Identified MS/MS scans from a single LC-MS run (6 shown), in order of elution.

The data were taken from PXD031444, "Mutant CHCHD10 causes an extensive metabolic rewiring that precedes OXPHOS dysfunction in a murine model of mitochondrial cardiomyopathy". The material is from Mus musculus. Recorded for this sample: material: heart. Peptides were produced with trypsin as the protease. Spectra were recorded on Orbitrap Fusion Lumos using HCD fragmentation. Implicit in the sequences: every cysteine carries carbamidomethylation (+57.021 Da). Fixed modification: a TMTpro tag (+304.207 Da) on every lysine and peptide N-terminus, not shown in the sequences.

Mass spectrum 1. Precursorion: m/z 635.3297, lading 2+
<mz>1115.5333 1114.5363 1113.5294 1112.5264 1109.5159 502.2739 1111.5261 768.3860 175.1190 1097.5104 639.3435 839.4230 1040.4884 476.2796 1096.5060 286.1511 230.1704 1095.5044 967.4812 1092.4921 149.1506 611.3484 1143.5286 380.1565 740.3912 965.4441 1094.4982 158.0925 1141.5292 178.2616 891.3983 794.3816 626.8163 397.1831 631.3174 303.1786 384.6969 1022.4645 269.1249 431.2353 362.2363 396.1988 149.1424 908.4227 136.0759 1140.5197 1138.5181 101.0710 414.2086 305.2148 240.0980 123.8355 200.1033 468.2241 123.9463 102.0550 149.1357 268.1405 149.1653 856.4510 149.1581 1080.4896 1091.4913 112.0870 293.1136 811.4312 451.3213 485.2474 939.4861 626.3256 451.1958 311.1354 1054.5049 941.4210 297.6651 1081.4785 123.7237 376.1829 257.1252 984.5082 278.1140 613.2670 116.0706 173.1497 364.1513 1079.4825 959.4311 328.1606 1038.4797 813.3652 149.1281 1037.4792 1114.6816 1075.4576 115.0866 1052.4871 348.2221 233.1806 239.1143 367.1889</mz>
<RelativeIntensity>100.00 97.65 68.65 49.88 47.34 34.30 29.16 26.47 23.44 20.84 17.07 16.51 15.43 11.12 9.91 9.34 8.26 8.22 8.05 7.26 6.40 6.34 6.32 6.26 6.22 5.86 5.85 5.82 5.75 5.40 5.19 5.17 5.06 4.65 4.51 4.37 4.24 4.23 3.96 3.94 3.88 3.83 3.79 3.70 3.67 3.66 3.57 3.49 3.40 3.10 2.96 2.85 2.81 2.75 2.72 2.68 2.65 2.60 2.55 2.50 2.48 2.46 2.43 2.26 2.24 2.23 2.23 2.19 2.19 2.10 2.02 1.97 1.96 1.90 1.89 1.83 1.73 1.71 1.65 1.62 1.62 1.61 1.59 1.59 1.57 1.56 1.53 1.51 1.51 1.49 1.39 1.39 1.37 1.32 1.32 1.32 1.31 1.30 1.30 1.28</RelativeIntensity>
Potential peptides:
1) GNYEAQQR - 99%
Intensity explained: 27%; Bonds covered: 7 of 7; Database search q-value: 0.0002
Assignments:
* 101.07 = imm. Q
* 102.06 = imm. E
* 112.09 = imm. R-NH3
* 136.08 = imm. Y
* 158.09 = y1-NH3
* 175.12 = y1
* 286.15 = y2-NH3
* 303.18 = y2
* 305.21 = tag ion
* 328.16 = internal AQQ
* 362.24 = b1
* 364.15 = internal YEA
* 414.21 = y3-NH3
* 431.24 = y3
* 476.28 = b2
* 485.25 = y4-NH3
* 502.27 = y4
* 611.35 = a3
* 626.33 = p-H2O^2+
* 626.82 = p-NH3^2+
* 631.32 = y5
* 639.34 = b3
* 740.39 = a4
* 768.39 = b4
* 794.38 = y6
* 811.43 = a5
* 839.42 = b5
* 891.40 = y7-NH3
* 908.42 = y7
* 939.49 = a6
* 967.48 = b6

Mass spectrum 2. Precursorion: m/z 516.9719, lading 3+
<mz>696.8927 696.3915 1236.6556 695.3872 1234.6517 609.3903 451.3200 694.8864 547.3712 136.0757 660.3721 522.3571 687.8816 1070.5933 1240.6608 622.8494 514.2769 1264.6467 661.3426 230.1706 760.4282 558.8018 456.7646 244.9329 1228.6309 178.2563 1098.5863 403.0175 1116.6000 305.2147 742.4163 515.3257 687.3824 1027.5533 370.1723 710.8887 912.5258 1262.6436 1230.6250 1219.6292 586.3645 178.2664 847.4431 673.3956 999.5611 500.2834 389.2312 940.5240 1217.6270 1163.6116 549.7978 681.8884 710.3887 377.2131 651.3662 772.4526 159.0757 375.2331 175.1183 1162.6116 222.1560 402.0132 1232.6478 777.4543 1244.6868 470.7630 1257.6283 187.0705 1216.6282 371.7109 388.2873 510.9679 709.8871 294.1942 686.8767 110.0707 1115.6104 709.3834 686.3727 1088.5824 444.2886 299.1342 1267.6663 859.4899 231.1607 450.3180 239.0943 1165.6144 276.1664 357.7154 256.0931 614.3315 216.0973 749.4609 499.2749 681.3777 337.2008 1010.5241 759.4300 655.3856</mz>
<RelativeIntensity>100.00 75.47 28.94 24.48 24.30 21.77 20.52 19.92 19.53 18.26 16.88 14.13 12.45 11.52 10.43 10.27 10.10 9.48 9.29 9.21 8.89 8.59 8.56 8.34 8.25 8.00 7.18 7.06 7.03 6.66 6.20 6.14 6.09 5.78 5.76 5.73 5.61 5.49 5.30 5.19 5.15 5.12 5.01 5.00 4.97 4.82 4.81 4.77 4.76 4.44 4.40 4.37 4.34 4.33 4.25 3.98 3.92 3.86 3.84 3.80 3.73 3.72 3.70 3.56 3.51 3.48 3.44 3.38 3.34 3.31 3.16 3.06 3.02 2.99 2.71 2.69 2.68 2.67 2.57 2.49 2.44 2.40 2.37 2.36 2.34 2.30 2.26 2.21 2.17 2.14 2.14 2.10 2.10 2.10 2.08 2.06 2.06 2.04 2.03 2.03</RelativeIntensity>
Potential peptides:
1) RAASSYSAK - 99%
Intensity explained: 24%; Bonds covered: 6 of 8; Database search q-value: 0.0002
Assignments:
* 136.08 = imm. Y
* 231.16 = b1^2+
* 305.21 = tag ion
* 337.20 = b4-NH3^2+
* 389.23 = b5^2+
* 451.32 = y1
* 470.76 = b6^2+
* 510.97 = p-H2O^3+
* 514.28 = b7^2+
* 515.33 = b2-NH3
* 522.36 = y2
* 549.80 = b8^2+
* 586.36 = b3-NH3
* 609.39 = y3
* 673.40 = b4-NH3
* 749.46 = a5
* 760.43 = b5-NH3
* 772.45 = y4
* 777.45 = b5
* 859.49 = y5
* 912.53 = a6
* 940.52 = b6
* 999.56 = a7
* 1010.52 = b7-NH3
* 1027.55 = b7
* 1070.59 = a8
* 1088.58 = y8
* 1098.59 = b8

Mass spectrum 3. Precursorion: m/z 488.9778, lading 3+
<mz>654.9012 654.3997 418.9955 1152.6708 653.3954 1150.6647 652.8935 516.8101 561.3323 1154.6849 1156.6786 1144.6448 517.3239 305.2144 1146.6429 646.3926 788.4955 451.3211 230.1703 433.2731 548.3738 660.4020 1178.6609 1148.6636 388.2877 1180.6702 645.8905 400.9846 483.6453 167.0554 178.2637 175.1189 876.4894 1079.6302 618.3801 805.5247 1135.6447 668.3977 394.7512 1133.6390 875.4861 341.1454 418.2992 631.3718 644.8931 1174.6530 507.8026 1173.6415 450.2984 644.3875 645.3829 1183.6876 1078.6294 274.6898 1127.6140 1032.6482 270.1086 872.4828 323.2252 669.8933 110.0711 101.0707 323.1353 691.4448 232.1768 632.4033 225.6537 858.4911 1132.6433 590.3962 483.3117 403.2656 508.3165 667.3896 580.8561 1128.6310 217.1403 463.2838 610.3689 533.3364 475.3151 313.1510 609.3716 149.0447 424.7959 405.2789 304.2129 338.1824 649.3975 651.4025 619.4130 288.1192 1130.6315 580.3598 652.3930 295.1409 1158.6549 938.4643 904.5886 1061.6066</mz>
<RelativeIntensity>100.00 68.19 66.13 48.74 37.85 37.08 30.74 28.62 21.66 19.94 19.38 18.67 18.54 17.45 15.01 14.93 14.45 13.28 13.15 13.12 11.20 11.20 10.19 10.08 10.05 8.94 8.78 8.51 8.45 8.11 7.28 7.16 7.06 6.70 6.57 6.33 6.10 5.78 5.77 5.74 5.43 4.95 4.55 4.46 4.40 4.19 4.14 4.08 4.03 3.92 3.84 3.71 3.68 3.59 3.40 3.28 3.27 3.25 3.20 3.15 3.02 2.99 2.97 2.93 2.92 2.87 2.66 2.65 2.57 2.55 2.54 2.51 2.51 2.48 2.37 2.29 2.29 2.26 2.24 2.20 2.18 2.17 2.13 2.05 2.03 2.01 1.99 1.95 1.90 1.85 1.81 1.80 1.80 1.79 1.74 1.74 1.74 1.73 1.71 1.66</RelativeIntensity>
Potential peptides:
1) QQVPTRK - 90%
Intensity explained: 15%; Bonds covered: 5 of 6; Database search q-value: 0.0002
Assignments:
* 101.07 = imm. Q
* 304.21 = y2^2+
* 305.21 = tag ion
* 394.75 = y4-NH3^2+
* 403.27 = y4^2+
* 405.28 = a1
* 433.27 = b1
* 451.32 = y1
* 507.80 = b6^2+
* 508.32 = y6-NH3^2+
* 533.34 = a2
* 561.33 = b2
* 590.40 = y2-NH3
* 632.40 = a3
* 660.40 = b3
* 691.44 = y3-NH3
* 788.50 = y4-NH3
* 805.52 = y4
* 858.49 = b5
* 904.59 = y5
* 1032.65 = y6

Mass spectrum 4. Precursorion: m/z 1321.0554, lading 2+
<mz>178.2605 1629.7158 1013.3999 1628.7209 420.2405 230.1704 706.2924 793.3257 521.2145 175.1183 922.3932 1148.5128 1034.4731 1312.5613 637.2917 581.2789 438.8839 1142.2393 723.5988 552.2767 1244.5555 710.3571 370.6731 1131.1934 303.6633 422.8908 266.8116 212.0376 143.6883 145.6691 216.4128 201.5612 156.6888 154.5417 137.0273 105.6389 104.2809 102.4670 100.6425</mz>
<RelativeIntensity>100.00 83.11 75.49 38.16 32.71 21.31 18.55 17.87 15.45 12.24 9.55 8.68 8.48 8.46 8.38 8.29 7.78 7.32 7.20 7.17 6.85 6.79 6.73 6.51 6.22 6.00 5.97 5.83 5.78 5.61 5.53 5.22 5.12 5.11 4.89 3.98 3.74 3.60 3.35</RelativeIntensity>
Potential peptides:
1) DCGTCDPGYYNLQSGQGCER - 90%
Intensity explained: 42%; Bonds covered: 9 of 19; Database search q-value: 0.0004
Assignments:
* 175.12 = y1
* 420.24 = b1
* 521.21 = y4
* 552.28 = a2
* 637.29 = b3
* 706.29 = y6
* 793.33 = y7
* 1013.40 = b6
* 1034.47 = y9
* 1148.51 = y10
* 1312.56 = p-NH3^2+
* 1628.72 = y14

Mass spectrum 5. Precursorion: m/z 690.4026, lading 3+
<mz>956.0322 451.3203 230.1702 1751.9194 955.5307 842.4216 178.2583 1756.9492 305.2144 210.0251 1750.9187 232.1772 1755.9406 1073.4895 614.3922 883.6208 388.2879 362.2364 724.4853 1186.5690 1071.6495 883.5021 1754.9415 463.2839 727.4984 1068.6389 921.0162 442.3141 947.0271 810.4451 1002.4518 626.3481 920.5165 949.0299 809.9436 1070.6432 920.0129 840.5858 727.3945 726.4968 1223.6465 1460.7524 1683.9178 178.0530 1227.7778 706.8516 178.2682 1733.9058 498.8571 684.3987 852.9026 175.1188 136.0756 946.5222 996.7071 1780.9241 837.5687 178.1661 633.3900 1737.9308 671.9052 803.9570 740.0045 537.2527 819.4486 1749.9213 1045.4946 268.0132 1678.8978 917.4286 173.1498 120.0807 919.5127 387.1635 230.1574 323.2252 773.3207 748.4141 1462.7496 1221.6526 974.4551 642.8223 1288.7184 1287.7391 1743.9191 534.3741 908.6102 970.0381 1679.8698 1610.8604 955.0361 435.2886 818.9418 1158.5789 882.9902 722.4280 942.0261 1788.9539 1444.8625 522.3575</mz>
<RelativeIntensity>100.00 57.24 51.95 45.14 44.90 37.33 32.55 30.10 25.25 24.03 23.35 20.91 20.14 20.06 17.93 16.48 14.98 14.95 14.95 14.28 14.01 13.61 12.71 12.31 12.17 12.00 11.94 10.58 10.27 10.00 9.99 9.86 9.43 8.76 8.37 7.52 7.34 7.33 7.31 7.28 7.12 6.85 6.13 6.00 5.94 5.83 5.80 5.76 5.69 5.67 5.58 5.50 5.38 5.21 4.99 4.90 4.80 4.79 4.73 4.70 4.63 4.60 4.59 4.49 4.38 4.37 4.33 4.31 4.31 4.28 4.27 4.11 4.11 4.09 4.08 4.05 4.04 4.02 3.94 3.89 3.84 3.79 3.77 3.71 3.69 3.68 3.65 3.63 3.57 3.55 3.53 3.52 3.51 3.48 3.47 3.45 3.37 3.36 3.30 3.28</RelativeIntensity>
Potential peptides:
1) GTYTDCAIKK - 99%
Intensity explained: 30%; Bonds covered: 9 of 9; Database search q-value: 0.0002
Assignments:
* 136.08 = imm. Y
* 305.21 = tag ion
* 362.24 = b1
* 435.29 = a2
* 442.31 = y2^2+
* 451.32 = y1
* 463.28 = b2
* 498.86 = y3^2+
* 534.37 = y4^2+
* 614.39 = y5^2+
* 626.35 = b3
* 671.91 = y6^2+
* 684.40 = p-H2O^3+
* 722.43 = y7^2+
* 727.39 = b4
* 803.96 = y8^2+
* 809.94 = b9^2+
* 810.45 = b9^2+ 13C
* 842.42 = b5
* 883.62 = y2
* 974.46 = a6
* 996.71 = y3
* 1002.45 = b6
* 1045.49 = a7
* 1073.49 = b7
* 1158.58 = a8
* 1186.57 = b8
* 1227.78 = y5

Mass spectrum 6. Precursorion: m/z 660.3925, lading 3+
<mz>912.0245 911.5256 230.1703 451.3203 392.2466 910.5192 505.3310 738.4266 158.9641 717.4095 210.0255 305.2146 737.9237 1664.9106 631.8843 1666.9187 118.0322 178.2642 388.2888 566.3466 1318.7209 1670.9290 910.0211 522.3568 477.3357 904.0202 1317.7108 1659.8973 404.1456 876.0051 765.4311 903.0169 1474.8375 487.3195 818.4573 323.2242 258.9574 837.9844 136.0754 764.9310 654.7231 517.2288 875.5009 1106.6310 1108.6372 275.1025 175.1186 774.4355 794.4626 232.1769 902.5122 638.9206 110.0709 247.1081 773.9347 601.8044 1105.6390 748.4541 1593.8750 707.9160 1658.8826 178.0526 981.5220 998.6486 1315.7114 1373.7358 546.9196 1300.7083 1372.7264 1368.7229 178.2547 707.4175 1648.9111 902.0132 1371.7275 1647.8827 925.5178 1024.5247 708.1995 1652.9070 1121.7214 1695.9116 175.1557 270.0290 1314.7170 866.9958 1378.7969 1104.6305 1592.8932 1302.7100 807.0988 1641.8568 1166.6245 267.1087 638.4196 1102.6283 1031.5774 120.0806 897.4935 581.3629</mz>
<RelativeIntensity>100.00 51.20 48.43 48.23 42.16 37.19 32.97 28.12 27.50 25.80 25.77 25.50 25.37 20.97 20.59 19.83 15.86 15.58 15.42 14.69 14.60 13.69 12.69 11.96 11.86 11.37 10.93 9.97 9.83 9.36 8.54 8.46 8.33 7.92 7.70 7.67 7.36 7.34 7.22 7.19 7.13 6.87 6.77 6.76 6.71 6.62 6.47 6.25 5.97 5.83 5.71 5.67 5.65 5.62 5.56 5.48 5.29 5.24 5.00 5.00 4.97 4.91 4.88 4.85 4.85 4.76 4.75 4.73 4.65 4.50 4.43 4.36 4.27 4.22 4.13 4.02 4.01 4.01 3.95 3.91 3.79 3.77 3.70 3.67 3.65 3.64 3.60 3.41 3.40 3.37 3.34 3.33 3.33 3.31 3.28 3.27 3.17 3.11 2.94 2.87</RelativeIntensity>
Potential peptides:
1) SLPDTYKDK - 99%
Intensity explained: 32%; Bonds covered: 7 of 8; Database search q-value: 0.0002
Assignments:
* 136.08 = imm. Y
* 305.21 = tag ion
* 392.25 = b1
* 451.32 = y1
* 477.34 = a2
* 487.32 = b2-H2O
* 505.33 = b2
* 566.35 = y2
* 581.36 = y4^2+
* 631.88 = y5^2+
* 654.72 = p-NH3^3+
* 707.42 = b7^2+
* 707.92 = b7^2+ 13C
* 717.41 = b4
* 737.92 = y7^2+
* 738.43 = y7^2+ 13C
* 764.93 = b8^2+
* 765.43 = b8^2+ 13C
* 794.46 = y8^2+
* 818.46 = b5
* 981.52 = b6
* 998.65 = y3
* 1024.52 = internal PDTYKD
* 1474.84 = y7